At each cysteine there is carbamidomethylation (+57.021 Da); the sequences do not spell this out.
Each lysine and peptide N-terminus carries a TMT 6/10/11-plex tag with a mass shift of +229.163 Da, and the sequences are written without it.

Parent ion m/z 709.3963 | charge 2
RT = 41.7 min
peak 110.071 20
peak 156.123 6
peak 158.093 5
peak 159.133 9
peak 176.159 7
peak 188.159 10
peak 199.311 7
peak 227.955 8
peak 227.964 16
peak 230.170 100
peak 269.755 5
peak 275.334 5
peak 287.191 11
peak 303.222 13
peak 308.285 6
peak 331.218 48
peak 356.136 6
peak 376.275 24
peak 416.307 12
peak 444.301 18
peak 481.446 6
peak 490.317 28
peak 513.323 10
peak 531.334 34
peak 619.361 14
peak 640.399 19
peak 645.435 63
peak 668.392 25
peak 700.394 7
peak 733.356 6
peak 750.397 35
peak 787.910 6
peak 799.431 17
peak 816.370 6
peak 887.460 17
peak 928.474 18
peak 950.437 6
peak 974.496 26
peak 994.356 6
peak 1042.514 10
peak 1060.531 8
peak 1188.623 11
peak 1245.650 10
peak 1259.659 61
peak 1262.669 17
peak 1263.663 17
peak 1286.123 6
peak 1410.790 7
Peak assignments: immonium H (110.071) | cleaved tag (230.170) | a1 (303.222) | b1 (331.218) | internal SHM (356.136) | y1 (376.275) | a2 (416.307) | b2 (444.301) | y2 (490.317) | b3-H2O (513.323) | b3 (531.334) | y3 (619.361) | a4 (640.399) | b4 (668.392) | precursor-H2O++ (700.394) | y4 (750.397) | b5 (799.431) | y5 (887.460) | b6 (928.474) | y6 (974.496) | b7 (1042.514)
Interpretation: TISHMENK (confident, 99%)
Error: -1.4 ppm
Cleavages seen: 7 of 7
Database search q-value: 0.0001
Observed mass: 1416.778 Da

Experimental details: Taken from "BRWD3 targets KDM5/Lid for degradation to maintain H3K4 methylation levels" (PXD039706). The specimen is from Drosophila melanogaster. The study asks how the Cul4-DDB1 substrate receptor BRWD3 controls H3K4 methylation in Drosophila. Anti-HA immunoprecipitates from embryos expressing BRWD3-HA and from Oregon-R control embryos (three biological replicates each) were TMT-labelled, pooled and analysed together to find BRWD3 interactors. The proteins had been digested by trypsin. MS/MS on Orbitrap Fusion, fragmentation by HCD.